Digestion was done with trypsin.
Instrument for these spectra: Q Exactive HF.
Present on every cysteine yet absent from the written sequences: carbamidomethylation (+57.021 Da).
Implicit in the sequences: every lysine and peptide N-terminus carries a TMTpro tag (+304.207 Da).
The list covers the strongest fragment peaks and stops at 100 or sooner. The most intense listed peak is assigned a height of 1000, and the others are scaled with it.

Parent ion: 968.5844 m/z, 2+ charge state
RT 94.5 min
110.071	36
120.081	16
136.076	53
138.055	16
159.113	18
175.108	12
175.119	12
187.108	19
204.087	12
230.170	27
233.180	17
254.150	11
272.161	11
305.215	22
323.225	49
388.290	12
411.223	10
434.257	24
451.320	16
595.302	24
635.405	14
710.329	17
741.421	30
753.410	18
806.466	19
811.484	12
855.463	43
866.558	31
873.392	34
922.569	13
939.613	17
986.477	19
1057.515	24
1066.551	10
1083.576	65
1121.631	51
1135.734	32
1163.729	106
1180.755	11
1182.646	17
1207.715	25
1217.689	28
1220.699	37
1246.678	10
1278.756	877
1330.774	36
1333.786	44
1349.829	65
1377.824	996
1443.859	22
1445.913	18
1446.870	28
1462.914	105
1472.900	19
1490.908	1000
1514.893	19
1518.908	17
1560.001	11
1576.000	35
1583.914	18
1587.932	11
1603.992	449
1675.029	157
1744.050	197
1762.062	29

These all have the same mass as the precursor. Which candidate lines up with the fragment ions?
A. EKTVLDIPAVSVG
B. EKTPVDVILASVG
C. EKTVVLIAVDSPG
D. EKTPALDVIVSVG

Answer: B, EKTPVDVILASVG. How many b and y ions match? 5 for A, 10 for B, 2 for C and 5 for D.

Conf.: 99%
Interpreted peaks:
175.108: y2
434.257: b1
866.558: b2
1163.729: b5
1278.756: b6
1377.824: b7
1490.908: b8
1603.992: b9
1675.029: b10
1762.062: b11
1472.900: b8-H2O
1744.050: b11-H2O
939.613: a3
1135.734: a5
1349.829: a7
1462.914: a8
1576.000: a9
159.113: int SV-CO
187.108: int SV
254.150: int LAS-H2O
272.161: int LAS
411.223: int PVDV
305.215: intact tag